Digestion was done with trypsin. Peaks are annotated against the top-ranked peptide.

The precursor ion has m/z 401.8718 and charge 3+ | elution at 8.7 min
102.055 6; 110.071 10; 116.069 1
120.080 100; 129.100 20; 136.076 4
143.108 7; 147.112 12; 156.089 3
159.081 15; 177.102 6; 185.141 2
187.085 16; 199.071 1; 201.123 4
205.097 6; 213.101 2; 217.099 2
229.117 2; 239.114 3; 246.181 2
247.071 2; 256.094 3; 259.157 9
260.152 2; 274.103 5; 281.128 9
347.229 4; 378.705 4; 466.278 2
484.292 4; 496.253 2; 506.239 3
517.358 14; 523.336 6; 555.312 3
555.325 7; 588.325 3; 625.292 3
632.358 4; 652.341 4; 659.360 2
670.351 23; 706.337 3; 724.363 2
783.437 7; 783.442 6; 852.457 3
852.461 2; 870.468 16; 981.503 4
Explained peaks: 120.080 (F immonium), 670.351 (y6), 870.468 (y8), 187.085 (b2-H2O), 147.112 (y1), 110.071 (H immonium), 555.325 (y5), 783.437 (y7), 205.097 (b2), 102.055 (E immonium), 177.102 (a2), 274.103 (internal-GES), 201.123 (internal-SL), 347.229 (y3), 981.503 (y9-H2O), 652.341 (y6-H2O), 484.292 (y4), 256.094 (internal-GES-H2O), 852.457 (y8-H2O), 239.114 (internal-HT), 246.181 (y2), 229.117 (internal-LD), 466.278 (y4-H2O)
Call: FGESLDAHTVK
Confidence: near certain
Close rivals: none close
Molecular formula: C53H82N14O18
Monoisotopic mass: 1202.5932 Da
Precursor error: +0.3 ppm
Cleavages seen: 9 of 10
Measured neutral mass: 1202.594 Da